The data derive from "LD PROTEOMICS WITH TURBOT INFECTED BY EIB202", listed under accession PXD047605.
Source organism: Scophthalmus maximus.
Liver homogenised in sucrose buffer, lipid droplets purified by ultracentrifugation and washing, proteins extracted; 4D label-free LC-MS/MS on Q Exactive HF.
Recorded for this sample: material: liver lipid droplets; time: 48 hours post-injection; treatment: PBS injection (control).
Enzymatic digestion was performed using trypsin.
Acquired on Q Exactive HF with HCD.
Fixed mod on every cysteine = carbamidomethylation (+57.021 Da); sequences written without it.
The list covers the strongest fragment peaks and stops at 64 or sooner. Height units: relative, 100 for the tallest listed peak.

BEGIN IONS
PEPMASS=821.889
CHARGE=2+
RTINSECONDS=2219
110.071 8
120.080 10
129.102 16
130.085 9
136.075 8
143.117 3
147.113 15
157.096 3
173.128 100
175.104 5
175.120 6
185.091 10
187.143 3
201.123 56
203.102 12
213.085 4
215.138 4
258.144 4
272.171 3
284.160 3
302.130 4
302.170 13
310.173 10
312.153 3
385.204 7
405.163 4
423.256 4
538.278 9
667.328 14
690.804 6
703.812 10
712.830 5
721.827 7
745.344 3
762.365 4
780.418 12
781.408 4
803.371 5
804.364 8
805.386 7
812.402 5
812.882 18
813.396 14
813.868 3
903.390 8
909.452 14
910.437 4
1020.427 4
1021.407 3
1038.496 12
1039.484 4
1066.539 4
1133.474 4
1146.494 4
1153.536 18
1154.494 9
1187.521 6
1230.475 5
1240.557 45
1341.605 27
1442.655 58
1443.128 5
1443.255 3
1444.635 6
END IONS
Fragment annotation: 147.11 [y1], 310.17 [y2], 423.26 [y3], 538.28 [y4], 667.33 [y5], 780.42 [y6], 909.45 [y7], 1038.50 [y8], 1153.54 [y9], 1240.56 [y10], 1341.61 [y11], 1442.66 [y12], 721.83 [y12++], 201.12 [b2], 302.17 [b3], 129.10 [y1-H2O], 130.09 [y1-NH3], 712.83 [y12-H2O++], 762.37 [y13-H2O++], 284.16 [b3-H2O], 385.20 [b4-H2O], 173.13 [a2], 812.88 [p-H2O++], 185.09 [internal-TT-H2O], 203.10 [internal-TT], 405.16 [internal-TTSD], 136.08 [immonium Y]
Sequence: TVTTSDEELEDLYK
How sure: 0.99
PTMs: none | Calculated monoisotopic mass: 1641.7621 Da | Backbone bonds with an ion: 12 of 13 | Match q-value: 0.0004 | Order not shown by the fragments: T1-V2